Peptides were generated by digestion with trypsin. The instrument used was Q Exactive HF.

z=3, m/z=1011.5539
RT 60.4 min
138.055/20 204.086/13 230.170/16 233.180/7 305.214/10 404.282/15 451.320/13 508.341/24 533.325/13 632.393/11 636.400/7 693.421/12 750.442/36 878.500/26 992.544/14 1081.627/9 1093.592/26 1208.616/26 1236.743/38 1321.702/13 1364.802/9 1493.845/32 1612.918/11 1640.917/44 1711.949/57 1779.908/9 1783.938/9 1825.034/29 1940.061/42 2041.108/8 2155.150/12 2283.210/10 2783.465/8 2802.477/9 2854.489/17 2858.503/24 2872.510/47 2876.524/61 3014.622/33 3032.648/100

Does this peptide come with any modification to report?
Yes, a TMTpro tag on the N-terminus, a TMTpro tag on K5 and a TMTpro tag on K21.

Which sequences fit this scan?
(tmtpro)-VEVGK(tmtpro)DQEFAIDTNGAGGQGK(tmtpro)
Probability correct: 99%

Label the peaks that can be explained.
451.320: y(1)
508.341: y(2)
636.400: y(3)
693.421: y(4)
750.442: y(5)
878.500: y(7)
992.544: y(8)
1093.592: y(9)
1208.616: y(10)
1321.702: y(11)
404.282: b(1)
533.325: b(2)
632.393: b(3)
1236.743: b(6)
1364.802: b(7)
1493.845: b(8)
1640.917: b(9)
1711.949: b(10)
1825.034: b(11)
1940.061: b(12)
2041.108: b(13)
2155.150: b(14)
2283.210: b(16)
1612.918: a(9)
3032.648: prec
305.214: tag ion